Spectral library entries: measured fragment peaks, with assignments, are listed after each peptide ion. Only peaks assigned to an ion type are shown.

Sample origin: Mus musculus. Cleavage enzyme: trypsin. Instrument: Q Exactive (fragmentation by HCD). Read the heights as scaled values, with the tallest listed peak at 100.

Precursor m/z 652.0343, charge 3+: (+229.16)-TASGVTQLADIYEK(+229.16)
101.071: 20 = imm. Q
102.055: 4 = imm. E
136.075: 25 = imm. Y
157.133: 4 = LA-CO internal
183.112: 3 = VT-H2O internal
185.128: 4 = LA internal
187.071: 3 = AD internal
201.123: 11 = VT internal
212.102: 14 = TQ-H2O internal
229.118: 3 = DI internal
230.113: 26 = TQ internal
230.170: 100 = intact tag
242.149: 3 = QL internal
300.155: 10 = LAD internal
331.217: 6 = b(1)
376.275: 72 = y(1)
402.254: 7 = b(2)
487.306: 6 = y(2)-H2O
489.286: 10 = b(3)
505.317: 42 = y(2)
528.297: 4 = b(4)-H2O
546.308: 57 = b(4)
617.381: 16 = a(5)
645.375: 68 = b(5)
668.380: 66 = y(3)
718.430: 3 = a(6)
728.413: 15 = b(6)-H2O
746.423: 20 = b(6)
763.450: 6 = y(4)-H2O
781.464: 14 = y(4)
846.485: 5 = a(7)
856.468: 8 = b(7)-H2O
874.481: 40 = b(7)
896.491: 18 = y(5)
967.528: 10 = y(6)
987.566: 4 = b(8)
1173.630: 14 = b(10)
Match probability: 0.99

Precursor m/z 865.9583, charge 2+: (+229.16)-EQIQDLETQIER
101.071: 20 = imm. Q
102.055: 13 = imm. E
112.087: 10 = imm. R-NH3
157.108: 5 = y(1)-H2O
158.092: 16 = y(1)-NH3
175.119: 100 = y(1)
214.154: 5 = QI-CO internal
230.113: 14 = TQ internal
230.170: 100 = intact tag
242.149: 6 = QI internal
243.133: 14 = LE internal
244.092: 7 = QD internal
287.134: 10 = y(2)-NH3
304.161: 11 = y(2)
331.217: 37 = a(1)
358.160: 5 = DLE internal
359.212: 70 = b(1)
400.219: 10 = y(3)-NH3
417.245: 8 = y(3)
459.275: 16 = a(2)
487.271: 72 = b(2)
545.303: 6 = y(4)
572.360: 15 = a(3)
600.354: 30 = b(3)
646.351: 38 = y(5)
700.418: 5 = a(4)
728.412: 22 = b(4)
775.393: 11 = y(6)
826.414: 5 = b(5)-NH3
843.438: 88 = b(5)
856.952: 13 = prec-H2O^2+
888.477: 75 = y(7)
956.523: 23 = b(6)
1003.504: 17 = y(8)
1085.566: 32 = b(7)
1114.541: 6 = y(9)-NH3
1131.562: 23 = y(9)
1168.601: 7 = b(8)-H2O
1186.617: 9 = b(8)
1244.646: 22 = y(10)
1296.656: 5 = b(9)-H2O
1314.677: 12 = b(9)
1355.680: 10 = y(11)-NH3
1372.704: 17 = y(11)
Match probability: 0.99

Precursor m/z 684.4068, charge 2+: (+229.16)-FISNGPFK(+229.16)
120.081: 15 = imm. F
230.170: 100 = intact tag
349.243: 16 = a(1)
376.275: 25 = y(1)
377.238: 36 = b(1)
462.326: 6 = a(2)
490.321: 15 = b(2)
523.340: 2 = y(2)
577.353: 6 = b(3)
603.369: 6 = y(3)-NH3
620.396: 11 = y(3)
663.401: 3 = a(4)
675.400: 2 = prec-H2O^2+
675.895: 4 = prec-NH3^2+
677.417: 16 = y(4)
691.396: 8 = b(4)
748.417: 8 = b(5)
774.434: 2 = y(5)-NH3
791.460: 8 = y(5)
878.491: 15 = y(6)
964.549: 3 = a(7)
991.576: 8 = y(7)
992.535: 2 = b(7)
Match probability: 0.99

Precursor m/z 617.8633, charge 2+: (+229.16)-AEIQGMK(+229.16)
101.071: 4 = imm. Q
102.055: 5 = imm. E
104.053: 4 = imm. M
230.170: 100 = intact tag
273.211: 20 = a(1)
301.206: 20 = b(1)
376.275: 32 = y(1)
402.254: 18 = a(2)
430.249: 62 = b(2)
507.315: 7 = y(2)
515.337: 11 = a(3)
543.333: 20 = b(3)
564.336: 31 = y(3)
643.399: 6 = a(4)
671.391: 18 = b(4)
675.367: 6 = y(4)-NH3
692.394: 20 = y(4)
728.413: 13 = b(5)
805.478: 15 = y(5)
831.456: 7 = a(6)
859.451: 7 = b(6)
934.520: 13 = y(6)
Match probability: 0.99

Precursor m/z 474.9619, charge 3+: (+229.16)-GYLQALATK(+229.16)
101.071: 38 = imm. Q
136.075: 18 = imm. Y
155.081: 4 = AT-H2O internal
157.133: 15 = AL-CO internal
173.092: 4 = AT internal
185.128: 9 = AL internal
230.170: 71 = intact tag
265.678: 4 = y(3)-H2O^2+
287.191: 14 = b(1)
358.228: 10 = y(5)-NH3^2+
376.275: 72 = y(1)
422.259: 21 = a(2)
450.254: 100 = b(2)
459.312: 4 = y(2)-H2O
477.322: 77 = y(2)
530.349: 20 = y(3)-H2O
535.343: 16 = a(3)
548.359: 78 = y(3)
563.338: 86 = b(3)
643.432: 3 = y(4)-H2O
661.443: 13 = y(4)
663.402: 15 = a(4)
691.396: 95 = b(4)
732.481: 7 = y(5)
734.438: 14 = a(5)
745.407: 4 = b(5)-NH3
762.433: 52 = b(5)
Match probability: 0.99

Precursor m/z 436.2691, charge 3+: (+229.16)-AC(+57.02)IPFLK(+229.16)
120.081: 8 = imm. F
133.043: 15 = imm. C(cam)
217.133: 24 = PF-CO internal
230.170: 32 = intact tag
245.128: 8 = PF internal
273.212: 9 = a(1)
301.207: 26 = b(1)
376.275: 57 = y(1)
433.242: 28 = a(2)
461.237: 100 = b(2)
489.359: 58 = y(2)
546.326: 28 = a(3)
574.321: 45 = b(3)
636.427: 24 = y(3)
733.479: 12 = y(4)
790.443: 3 = a(5)
818.440: 3 = b(5)
Match probability: 0.99